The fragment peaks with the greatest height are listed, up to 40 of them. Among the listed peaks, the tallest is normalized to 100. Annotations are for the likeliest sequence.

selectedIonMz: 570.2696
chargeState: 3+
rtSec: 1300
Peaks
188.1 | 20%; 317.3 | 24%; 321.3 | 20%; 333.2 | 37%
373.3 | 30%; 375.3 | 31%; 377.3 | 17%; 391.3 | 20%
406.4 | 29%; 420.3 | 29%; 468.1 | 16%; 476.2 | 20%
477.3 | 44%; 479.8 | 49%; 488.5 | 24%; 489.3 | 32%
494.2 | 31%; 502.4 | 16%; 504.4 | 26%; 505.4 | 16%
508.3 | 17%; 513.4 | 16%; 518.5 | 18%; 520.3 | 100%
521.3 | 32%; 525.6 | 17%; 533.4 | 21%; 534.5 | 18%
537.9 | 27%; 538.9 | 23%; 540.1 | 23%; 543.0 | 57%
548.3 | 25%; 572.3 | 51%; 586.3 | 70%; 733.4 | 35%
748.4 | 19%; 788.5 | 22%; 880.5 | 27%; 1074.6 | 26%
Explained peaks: 375.3 -> y3 +EAR, 188.1 -> y3^2, 489.3 -> y4 +N, 586.3 -> y5 +P, 733.4 -> y6 +M[Oxidation], 880.5 -> y7 +M[Oxidation], 420.3 -> b1 +[iTRAQ8plex]-D, 477.3 -> b2 +G, 548.3 -> b3 +A, 572.3 -> y10-18^2, 406.4 -> b6-18^2, 479.8 -> b7-18^2, 520.3 -> a3
Assignment: [iTRAQ8plex]-DGAPSPM[Oxidation]M[Oxidation]PNEAR - high, 99%
Formula: C62[13C]7H113N20[15N]O25S2; Monoisotopic mass: 1707.7863 Da; Mass error: +0.4 ppm; Intensity explained: 46%; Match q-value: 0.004; Observed mass: 1707.787 Da; Stretches of unproven order: P4-P6, E11-R13

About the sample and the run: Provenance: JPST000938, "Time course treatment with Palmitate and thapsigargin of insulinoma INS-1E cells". Species: Rattus rattus. The sample: material: INS-1E insulinoma cells; strain: INS-1E. Proteolytic enzyme: trypsin. Acquired on LTQ Orbitrap Velos with CID. Low-resolution MS/MS; allow 0.5 m/z on fragment masses.